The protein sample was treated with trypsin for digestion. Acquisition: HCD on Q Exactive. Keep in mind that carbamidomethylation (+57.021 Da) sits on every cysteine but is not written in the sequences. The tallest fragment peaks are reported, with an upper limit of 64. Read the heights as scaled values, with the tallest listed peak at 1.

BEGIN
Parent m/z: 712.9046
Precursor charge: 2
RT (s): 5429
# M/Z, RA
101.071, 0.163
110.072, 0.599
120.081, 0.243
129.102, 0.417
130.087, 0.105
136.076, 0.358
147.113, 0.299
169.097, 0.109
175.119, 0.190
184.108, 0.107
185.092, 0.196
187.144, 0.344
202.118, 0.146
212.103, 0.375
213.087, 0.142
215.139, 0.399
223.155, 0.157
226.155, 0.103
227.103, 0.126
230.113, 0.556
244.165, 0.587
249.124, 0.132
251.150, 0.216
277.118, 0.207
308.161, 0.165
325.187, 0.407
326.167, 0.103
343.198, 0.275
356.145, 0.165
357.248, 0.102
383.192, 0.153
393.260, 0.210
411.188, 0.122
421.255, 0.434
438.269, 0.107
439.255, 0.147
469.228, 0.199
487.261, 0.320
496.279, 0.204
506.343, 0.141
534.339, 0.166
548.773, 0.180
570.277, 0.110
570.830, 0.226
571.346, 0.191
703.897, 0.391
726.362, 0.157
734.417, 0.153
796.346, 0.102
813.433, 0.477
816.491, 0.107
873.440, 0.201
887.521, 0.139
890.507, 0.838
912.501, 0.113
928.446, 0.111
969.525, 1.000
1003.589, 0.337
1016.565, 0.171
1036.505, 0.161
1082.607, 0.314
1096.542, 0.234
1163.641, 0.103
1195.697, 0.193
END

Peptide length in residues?
Peptide length = 13 residues.

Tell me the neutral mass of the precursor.
1423.795 Da, from (m/z − 1.00728) × 2.

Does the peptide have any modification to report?
Modifications to report: none.

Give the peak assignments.
147.113: y1 +K
244.165: y2 +P
357.248: y3 +L
813.433: y7
912.501: y8 +V
969.525: y9 +G
1082.607: y10 +L
1195.697: y11 +L
230.113: b2 +QT
343.198: b3 +L
129.102: y1-H2O
130.087: y1-NH3
226.155: y2-H2O
212.103: b2-H2O
213.087: b2-NH3
325.187: b3-H2O
438.269: b4-H2O
439.255: b4-NH3
496.279: b5-NH3
101.071: a1
202.118: a2
703.897: prec-H2O^2
187.144: TL-CO internal
215.139: TL internal
227.103: PE internal
356.145: PEE internal
469.228: PEEL internal

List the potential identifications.
- QTLLGVTPEELPK (99%)

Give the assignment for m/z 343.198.
Assignment for m/z 343.198: b3, i.e. the first 3 residues (QTL), charge 1+.

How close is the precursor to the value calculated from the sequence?
Since the calculated m/z is 712.9034, the error works out to +1.7 ppm.